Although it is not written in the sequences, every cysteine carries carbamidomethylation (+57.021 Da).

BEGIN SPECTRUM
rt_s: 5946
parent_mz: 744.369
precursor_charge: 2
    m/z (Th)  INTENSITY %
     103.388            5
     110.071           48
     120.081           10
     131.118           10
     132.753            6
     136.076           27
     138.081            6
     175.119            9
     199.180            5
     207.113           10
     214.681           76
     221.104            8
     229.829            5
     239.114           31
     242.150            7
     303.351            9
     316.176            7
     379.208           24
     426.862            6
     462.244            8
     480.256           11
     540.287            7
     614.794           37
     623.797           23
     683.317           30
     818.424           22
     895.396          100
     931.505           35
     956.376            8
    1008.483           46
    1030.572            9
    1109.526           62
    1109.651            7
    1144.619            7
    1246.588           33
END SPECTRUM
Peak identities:
| m/z | ion |
|---|---|
| 175.119 | y1 |
| 683.317 | y5 |
| 895.396 | y7 |
| 1008.483 | y8 |
| 1109.526 | y9 |
| 1246.588 | y10 |
| 623.797 | y10++ |
| 242.150 | b2 |
| 379.208 | b3 |
| 480.256 | b4 |
| 614.794 | y10-H2O++ |
| 462.244 | b4-H2O |
| 221.104 | int. HT-H2O |
| 239.114 | int. HT |
| 110.071 | Imm-H |
| 120.081 | Imm-F |
Proposed peptide: LQHTLPDFMTER, very strong
Elemental formula: C65H102N18O20S | Calculated mass: 1486.7238 Da | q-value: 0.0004 | Measured neutral mass: 1486.723 Da | Stretches of unproven order: L1-Q2, P6-D7, F8-E11

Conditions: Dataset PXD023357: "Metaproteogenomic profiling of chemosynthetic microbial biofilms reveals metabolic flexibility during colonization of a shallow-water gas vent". Conditions of this sample: organism: microbial mat metagenome (Epsilon- and Gammaproteobacteria); material: filamentous microbial biofilm; setting: shallow-water marine gas vent, about 3 m depth; extract: total protein, Laemmli buffer and urea, in-gel trypsin digest; method: label-free nanoLC-MS/MS, C18, Q Exactive HF, data-dependent acquisition. Digestion enzyme: trypsin.